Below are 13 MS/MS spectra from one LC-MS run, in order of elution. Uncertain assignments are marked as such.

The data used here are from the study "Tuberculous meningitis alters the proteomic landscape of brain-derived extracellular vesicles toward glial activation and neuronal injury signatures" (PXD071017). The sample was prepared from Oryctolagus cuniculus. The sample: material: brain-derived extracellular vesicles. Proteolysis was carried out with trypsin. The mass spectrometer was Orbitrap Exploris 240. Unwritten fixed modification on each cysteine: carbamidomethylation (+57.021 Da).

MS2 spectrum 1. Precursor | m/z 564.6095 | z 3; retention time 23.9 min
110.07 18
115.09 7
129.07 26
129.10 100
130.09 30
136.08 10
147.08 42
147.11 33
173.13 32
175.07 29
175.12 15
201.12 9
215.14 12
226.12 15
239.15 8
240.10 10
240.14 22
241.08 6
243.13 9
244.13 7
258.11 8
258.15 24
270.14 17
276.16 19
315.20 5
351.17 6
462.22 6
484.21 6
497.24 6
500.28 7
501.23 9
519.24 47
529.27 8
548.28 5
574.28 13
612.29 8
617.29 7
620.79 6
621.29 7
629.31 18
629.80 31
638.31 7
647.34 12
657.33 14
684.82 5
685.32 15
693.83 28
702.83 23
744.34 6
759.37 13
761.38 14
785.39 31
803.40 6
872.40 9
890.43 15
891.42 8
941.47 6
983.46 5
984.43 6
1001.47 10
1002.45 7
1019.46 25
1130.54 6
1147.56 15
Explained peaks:
129.10	y1-H2O
147.11	y1
130.09	y1-NH3
258.15	y2-H2O
276.16	y2
240.10	b2-H2O
529.27	y9-NH3++
258.11	b2
500.28	y4-H2O
241.08	b2-NH3
Best match: EQETEGLETRELEK via the M+1 peak - 0.35

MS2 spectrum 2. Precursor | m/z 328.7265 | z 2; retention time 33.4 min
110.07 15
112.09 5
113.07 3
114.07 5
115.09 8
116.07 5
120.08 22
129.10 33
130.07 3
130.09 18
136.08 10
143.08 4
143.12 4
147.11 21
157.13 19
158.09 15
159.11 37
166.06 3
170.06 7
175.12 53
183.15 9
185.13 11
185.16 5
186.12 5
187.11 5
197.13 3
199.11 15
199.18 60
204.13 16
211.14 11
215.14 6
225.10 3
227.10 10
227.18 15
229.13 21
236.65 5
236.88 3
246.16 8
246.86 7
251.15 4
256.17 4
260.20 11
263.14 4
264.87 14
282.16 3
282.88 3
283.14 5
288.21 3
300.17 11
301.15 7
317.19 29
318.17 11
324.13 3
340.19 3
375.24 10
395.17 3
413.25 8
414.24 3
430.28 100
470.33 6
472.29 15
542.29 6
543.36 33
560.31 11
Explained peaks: no assignments
Best match: no confident match

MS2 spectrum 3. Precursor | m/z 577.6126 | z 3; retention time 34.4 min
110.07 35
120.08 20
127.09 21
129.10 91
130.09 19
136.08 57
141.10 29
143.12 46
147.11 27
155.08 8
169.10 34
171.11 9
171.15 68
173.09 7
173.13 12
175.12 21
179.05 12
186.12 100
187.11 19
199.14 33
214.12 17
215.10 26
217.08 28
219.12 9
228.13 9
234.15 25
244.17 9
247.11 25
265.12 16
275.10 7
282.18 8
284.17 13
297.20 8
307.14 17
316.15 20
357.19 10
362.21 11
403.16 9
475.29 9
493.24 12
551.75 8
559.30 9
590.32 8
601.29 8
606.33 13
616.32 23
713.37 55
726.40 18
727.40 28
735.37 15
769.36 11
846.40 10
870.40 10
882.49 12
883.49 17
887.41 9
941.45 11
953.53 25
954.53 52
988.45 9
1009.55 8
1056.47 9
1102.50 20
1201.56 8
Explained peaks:
186.12	a2
129.10	y1-H2O
110.07	immonium H
147.11	y1
234.15	y2
316.15	int. VTD
1102.50	y10
130.09	y1-NH3
214.12	b2
988.45	y9
475.29	y5
887.41	y8
601.29	y11++
590.32	y6
551.75	y10++
1201.56	y11
Best match: NVTDVVNTCHDAGISK via the M+1 peak - 0.90
Modifications: only the fixed ones; Calculated monoisotopic mass: 1728.8101 Da; Stretches of unproven order: N1-V2, T3-V5, C9-H10, A12-I14

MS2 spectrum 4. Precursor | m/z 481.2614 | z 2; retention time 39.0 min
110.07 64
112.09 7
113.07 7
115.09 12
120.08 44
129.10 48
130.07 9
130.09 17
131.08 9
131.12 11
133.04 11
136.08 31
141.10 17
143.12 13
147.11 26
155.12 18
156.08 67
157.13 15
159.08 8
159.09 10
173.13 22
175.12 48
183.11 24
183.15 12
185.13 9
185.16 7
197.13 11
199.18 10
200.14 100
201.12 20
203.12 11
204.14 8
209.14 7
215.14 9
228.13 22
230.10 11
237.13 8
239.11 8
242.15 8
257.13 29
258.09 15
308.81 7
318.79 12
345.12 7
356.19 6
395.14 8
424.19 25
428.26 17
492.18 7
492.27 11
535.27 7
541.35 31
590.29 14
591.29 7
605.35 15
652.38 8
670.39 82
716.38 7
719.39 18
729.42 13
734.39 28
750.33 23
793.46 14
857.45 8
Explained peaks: no assignments
Best match: no confident match

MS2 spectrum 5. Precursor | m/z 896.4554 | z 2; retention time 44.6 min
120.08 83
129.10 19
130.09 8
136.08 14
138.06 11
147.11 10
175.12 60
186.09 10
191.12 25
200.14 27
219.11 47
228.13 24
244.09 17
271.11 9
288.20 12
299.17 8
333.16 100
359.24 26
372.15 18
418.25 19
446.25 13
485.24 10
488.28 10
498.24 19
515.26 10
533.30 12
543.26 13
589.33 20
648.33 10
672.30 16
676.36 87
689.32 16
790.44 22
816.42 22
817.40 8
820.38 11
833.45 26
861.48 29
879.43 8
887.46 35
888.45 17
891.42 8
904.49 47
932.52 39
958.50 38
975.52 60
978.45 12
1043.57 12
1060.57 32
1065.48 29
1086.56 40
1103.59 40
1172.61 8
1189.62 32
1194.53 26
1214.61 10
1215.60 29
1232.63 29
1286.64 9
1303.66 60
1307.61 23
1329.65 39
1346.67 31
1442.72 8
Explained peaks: no assignments
Best match: unidentified
Several fragments fit a peptide of similar m/z: AGNELLESSAGDDASSLR, 2+, precursor 896.42. Ions: y1 175.12, y2 288.20, b4 372.15, y5 533.30, y6 648.33, y8 820.38, y9 891.42, y10 978.45, y11 1065.48, y12 1194.53, y13 1307.61

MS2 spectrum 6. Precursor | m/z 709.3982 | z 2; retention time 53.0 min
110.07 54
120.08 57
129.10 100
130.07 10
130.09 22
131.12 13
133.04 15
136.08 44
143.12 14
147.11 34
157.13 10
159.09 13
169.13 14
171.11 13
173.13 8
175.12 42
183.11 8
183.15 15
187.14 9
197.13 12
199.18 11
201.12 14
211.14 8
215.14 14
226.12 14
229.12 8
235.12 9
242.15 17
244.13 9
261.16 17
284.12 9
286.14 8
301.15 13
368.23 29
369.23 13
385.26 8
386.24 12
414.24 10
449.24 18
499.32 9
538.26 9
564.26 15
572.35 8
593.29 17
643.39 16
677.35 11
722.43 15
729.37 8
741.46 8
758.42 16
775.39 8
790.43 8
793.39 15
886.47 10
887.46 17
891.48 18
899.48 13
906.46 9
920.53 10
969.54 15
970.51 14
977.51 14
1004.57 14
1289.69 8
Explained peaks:
129.10	y1-H2O
120.08	immonium F
147.11	y1
130.09	y1-NH3
969.54	b9-H2O
1004.57	y9
226.12	b2-H2O
970.51	b9-NH3
301.15	b3
899.48	b8-NH3
386.24	a4
414.24	b4
284.12	b3-NH3
244.13	b2
286.14	int. DGI
1289.69	y12
Best match: KDGIFQARANGLK - 0.75

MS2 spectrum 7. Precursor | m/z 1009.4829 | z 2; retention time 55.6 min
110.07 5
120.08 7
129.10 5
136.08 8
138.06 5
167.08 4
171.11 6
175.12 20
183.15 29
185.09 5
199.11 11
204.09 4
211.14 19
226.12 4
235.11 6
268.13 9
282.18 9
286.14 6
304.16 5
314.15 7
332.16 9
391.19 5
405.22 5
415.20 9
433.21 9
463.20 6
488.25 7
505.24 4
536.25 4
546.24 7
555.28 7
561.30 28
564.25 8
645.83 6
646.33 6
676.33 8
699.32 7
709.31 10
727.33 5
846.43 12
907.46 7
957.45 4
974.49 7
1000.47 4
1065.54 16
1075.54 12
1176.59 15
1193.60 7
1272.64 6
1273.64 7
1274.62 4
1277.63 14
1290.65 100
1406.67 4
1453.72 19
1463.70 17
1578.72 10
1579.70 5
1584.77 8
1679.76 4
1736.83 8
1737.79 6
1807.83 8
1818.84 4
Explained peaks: no assignments
Best match: unknown
Several fragments fit a peptide of similar m/z: TPSFMYPQGTSSSQMVLR, 2+, precursor 1008.98. Ions: y1 175.12, b2 199.11, b3 286.14, b4 433.21, y8 907.46, y10 1065.54, y11 1193.60, y12 1290.65, y13 1453.72, y16 1818.84

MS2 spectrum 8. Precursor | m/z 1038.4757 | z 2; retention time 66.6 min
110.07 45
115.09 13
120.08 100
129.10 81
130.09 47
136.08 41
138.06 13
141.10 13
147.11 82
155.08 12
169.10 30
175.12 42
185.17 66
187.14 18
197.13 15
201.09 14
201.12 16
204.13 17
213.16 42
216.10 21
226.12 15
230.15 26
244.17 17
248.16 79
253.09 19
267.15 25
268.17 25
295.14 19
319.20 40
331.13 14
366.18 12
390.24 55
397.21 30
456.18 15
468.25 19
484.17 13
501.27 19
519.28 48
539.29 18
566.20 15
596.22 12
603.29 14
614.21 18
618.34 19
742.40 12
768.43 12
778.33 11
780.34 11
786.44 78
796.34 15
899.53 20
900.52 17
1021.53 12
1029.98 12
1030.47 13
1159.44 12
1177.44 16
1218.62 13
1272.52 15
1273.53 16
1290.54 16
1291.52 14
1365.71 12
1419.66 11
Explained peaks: no assignments
Best match: no reliable match

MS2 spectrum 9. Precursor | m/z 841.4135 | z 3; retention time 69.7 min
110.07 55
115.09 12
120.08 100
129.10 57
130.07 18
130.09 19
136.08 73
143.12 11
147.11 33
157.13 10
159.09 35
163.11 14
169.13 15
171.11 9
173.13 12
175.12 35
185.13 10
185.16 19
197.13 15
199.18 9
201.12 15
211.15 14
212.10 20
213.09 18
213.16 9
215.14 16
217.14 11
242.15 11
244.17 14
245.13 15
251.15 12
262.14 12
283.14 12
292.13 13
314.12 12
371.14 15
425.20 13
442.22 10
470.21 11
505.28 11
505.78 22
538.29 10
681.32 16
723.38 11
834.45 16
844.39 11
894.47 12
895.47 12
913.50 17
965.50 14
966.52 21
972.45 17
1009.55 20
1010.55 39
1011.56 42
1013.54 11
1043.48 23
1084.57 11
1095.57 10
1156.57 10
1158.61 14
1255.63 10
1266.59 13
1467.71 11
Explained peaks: no assignments
Best match: unassigned
Several fragments fit a peptide of similar m/z: VHTVEDYQAIVDAEWNILYDK, 3+, precursor 841.08. Ions: y1 147.11, y2 262.14, y3 425.20, y4 538.29, b6 681.32, b7 844.39, b8 972.45, b9 1043.48, b11 1255.63, y10 1266.59

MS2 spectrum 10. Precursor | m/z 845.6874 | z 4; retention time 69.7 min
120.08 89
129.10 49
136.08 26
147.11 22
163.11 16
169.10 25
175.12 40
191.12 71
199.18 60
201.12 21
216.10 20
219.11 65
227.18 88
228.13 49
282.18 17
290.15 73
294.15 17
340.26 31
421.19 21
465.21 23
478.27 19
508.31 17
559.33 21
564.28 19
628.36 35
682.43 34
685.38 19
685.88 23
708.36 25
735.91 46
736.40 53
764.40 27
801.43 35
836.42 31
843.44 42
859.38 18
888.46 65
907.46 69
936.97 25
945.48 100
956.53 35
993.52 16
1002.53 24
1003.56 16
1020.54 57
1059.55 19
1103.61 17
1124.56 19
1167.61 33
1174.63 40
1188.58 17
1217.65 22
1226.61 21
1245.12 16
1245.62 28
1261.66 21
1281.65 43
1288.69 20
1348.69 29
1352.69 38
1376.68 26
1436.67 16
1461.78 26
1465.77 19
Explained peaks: no assignments
Best match: none found
Several fragments fit a peptide of similar m/z: ILLANFLAQTEALM(ox)K, 2+, precursor 846.48. Ions: y1 147.11, b2 227.18, y2 294.15, b3 340.26, y4 478.27, y6 708.36, y8 907.46, y9 1020.54, y10 1167.61, y11 1281.65, y12 1352.69, y13 1465.77

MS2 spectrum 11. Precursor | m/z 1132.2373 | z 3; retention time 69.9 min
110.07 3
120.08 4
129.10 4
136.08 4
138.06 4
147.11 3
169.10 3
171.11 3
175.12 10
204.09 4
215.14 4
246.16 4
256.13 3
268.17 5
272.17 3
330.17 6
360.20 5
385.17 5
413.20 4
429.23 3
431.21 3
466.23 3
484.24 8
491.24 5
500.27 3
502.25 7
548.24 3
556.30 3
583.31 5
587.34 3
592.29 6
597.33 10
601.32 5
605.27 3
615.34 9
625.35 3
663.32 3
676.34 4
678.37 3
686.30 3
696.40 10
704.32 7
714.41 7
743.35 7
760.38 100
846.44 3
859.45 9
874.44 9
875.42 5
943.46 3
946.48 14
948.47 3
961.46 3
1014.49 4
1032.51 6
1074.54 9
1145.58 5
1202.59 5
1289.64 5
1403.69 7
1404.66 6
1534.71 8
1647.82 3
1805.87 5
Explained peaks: no assignments
Best match: no confident match

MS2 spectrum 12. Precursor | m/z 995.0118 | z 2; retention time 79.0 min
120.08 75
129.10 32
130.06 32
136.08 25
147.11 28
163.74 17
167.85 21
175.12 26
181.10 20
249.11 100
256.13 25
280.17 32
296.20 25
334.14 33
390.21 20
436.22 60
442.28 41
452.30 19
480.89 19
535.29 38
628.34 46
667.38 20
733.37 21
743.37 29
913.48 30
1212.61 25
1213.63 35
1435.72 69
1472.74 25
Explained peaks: no assignments
Best match: no peptide assigned

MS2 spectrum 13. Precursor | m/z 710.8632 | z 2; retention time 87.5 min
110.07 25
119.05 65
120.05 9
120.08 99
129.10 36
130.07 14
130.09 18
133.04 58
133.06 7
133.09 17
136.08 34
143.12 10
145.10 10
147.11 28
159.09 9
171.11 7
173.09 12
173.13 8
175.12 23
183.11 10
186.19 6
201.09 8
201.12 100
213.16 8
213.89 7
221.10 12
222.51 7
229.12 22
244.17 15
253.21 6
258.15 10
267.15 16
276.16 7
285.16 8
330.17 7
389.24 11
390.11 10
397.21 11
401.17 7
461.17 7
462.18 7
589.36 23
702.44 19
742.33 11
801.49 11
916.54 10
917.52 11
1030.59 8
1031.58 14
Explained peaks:
129.10	y1-H2O
147.11	y1
589.36	y5
130.09	y1-NH3
389.24	y3
258.15	b2
276.16	y2
Best match: KENSTGNTSLLEK - 0.80